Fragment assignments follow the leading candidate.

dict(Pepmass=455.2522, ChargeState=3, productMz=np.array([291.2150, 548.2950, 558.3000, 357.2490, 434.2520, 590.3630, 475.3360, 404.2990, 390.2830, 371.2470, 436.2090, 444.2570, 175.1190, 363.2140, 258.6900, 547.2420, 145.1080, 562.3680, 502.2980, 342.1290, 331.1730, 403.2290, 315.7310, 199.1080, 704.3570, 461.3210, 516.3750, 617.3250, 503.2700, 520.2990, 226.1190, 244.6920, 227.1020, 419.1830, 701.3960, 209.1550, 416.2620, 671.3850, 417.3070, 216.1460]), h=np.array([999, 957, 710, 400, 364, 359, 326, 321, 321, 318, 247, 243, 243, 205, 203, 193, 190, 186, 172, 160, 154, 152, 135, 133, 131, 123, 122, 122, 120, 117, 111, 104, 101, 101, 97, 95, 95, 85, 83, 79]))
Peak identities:
145.1080	tag ion
216.1460	b_1
291.2150	y_1
342.1290	int PED
363.2140	b_2
404.2990	y_2
434.2520	b_3
475.3360	y_3
520.2990	a_4
548.2950	b_4
590.3630	y_4
701.3960	y_5-H2O
Leading candidate: [iTRAQ4plex]-AFANPEDALK[iTRAQ4plex]
Match probability: 99%
Alternative assignments: n/a
Calculated mass: 1362.7387 Da
Mass error: -2.9 ppm
Explained intensity: 45%
Backbone bonds with an ion: 8 of 9
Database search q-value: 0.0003
Source protein: Prostaglandin E synthase (Ptges, Q9JM51)
Position in protein: 44-53
Species: Mus musculus
Precursor neutral mass: 1362.735 Da

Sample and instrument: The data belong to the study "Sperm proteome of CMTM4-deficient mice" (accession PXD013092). Sample origin: Mus musculus. Sample conditions: material: sperm; itraq mix: Cmtm4 knockout and wild type. The protease used was trypsin. The mass spectrometer was Q Exactive.